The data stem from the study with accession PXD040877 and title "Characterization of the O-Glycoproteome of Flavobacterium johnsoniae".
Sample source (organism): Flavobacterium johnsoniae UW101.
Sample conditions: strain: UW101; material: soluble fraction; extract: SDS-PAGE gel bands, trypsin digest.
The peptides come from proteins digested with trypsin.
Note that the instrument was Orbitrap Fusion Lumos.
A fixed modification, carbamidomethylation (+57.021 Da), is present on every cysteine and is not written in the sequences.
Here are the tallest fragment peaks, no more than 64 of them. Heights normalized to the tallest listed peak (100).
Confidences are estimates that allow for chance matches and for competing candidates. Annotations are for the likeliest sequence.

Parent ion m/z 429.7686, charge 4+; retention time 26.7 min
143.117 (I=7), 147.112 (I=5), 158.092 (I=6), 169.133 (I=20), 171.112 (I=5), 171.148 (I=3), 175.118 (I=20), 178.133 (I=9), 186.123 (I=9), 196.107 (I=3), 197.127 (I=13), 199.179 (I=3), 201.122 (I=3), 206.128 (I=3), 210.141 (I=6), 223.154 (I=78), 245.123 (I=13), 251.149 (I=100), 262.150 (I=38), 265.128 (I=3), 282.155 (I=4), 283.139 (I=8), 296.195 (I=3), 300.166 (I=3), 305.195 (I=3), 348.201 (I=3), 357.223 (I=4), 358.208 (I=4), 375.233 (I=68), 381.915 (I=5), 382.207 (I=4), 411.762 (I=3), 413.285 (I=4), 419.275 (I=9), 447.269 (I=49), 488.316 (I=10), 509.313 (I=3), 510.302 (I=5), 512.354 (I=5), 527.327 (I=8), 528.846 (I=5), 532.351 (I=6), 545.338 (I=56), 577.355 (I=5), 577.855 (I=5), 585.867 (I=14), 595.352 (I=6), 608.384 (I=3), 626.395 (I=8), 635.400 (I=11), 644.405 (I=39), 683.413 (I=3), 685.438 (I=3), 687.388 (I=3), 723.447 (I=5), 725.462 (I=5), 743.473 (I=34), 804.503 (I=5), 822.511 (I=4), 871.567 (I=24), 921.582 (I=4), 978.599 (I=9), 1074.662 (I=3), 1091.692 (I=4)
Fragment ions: 251.149 b2 | 223.154 a2 | 375.233 y3 | 545.338 y5 | 447.269 b4 | 644.405 y6 | 262.150 y2 | 743.473 y7 | 871.567 y8 | 175.118 y1 | 169.133 int. PV-CO | 585.867 y11++ | 197.127 int. PV | 245.123 y2-NH3 | 635.400 y12++ | 488.316 y4 | 419.275 a4 | 186.123 int. GK | 626.395 y6-H2O | 527.327 y5-H2O | 143.117 int. GI-CO | 158.092 y1-NH3 | 595.352 int. PVVNGK | 577.855 b11-NH3++ | 171.112 int. GI | 725.462 y7-H2O | 528.846 y10++ | 577.355 b11-H2O++ | 357.223 y3-H2O | 413.285 int. GKKV | 358.208 y3-NH3 | 201.122 int. IS | 296.195 int. PVV | 348.201 b3 | 300.166 int. NGK
Best match: HLPVVNGKKVVGIISR
Match probability: 99%
Chemical formula: C78H138N24O19
Theoretical neutral mass: 1715.0570 Da
Explained intensity: 84%
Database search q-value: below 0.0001
Protein match: CBS domain containing protein (Fjoh_1068, A5FL09)
Measured neutral mass: 1715.045 Da
Order not fixed by the main ion series: H1-L2, G7-K8